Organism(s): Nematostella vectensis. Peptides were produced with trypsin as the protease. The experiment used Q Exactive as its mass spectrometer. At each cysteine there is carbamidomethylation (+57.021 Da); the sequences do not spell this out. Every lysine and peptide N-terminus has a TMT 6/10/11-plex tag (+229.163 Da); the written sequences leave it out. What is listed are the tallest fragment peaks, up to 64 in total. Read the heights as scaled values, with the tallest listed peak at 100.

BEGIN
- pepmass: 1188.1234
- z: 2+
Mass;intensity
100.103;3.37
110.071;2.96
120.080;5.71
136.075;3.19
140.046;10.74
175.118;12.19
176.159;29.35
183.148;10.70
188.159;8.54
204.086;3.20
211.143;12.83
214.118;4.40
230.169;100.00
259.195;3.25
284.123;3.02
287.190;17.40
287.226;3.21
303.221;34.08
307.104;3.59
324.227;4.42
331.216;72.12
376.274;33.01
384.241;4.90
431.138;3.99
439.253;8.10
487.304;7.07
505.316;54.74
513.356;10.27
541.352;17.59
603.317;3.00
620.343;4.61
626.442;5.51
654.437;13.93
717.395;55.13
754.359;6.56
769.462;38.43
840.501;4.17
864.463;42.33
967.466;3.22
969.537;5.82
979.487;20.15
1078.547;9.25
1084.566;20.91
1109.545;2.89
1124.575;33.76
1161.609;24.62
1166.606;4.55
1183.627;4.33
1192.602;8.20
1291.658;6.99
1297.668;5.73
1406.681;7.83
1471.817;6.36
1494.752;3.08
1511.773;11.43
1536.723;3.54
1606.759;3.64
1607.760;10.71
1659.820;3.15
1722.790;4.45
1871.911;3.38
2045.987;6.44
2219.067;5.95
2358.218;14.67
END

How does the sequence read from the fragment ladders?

Converting the precursor at m/z 1188.1234 (2+) to neutral mass gives 2374.232 Da.

Reading the y ions from the C-terminus, with water plus a proton (19.018) as the start:
y1 376.274: +357.256 = K(+229.16)
y2 505.316: +129.042 = E
y3 620.343: +115.027 = D
y4 717.395: +97.052 = P
y5 864.463: +147.068 = F
y6 979.487: +115.024 = D
y7 1078.547: +99.060 = V
y8 1192.602: +114.055 = N
y9 1291.658: +99.056 = V
y10 1406.681: +115.023 = D
y12 1606.759: +200.078 = possibly A + E
End of the y ladder to MH+: 768.48 = residues not identified by this step

b series from the N-terminal end, starting value H+ (1.007):
b1 331.216: +330.209 = T with the terminal +229.16
b3 541.352: +210.136 = possibly L/I + P
b4 654.437: +113.085 = L/I
b5 769.462: +115.025 = D
b6 840.501: +71.039 = A
b7 969.537: +129.036 = E
b8 1084.566: +115.029 = D
b9 1183.627: +99.061 = V
b10 1297.668: +114.041 = N
b12 1511.773: +214.105 = possibly D + V

Together the steps give T[210.136 Da]LDAEDVNVDFPDEK, with each open stretch written as its mass. Leu and Ile weigh the same, so both are written L.

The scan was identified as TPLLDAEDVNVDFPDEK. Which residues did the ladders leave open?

210.136: PL, 210.137 by calculation
The whole peptide comes to 2374.231 Da, against 2374.232 measured.

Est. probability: 99%
Fragment assignments: {"immonium F": 120.080, "PL-28 internal": 183.148, "PL internal": 211.143, "VN internal": 214.118, "whole tag": 230.169, "a1": 303.221, "PLL internal": 324.227, "b1": 331.216, "y1": 376.274, "DAED internal": 431.138, "PLLD internal": 439.253, "y2-18": 487.304, "y2": 505.316, "a3": 513.356, "b3": 541.352, "y3-17": 603.317, "y3": 620.343, "a4": 626.442, "b4": 654.437, "y4": 717.395, "b5": 769.462, "b6": 840.501, "y5": 864.463, "b7": 969.537, "y6": 979.487, "y7": 1078.547, "b8": 1084.566, "b9": 1183.627, "y8": 1192.602, "y9": 1291.658, "b10": 1297.668, "y10": 1406.681, "b12-17": 1494.752, "b12": 1511.773, "y12": 1606.759}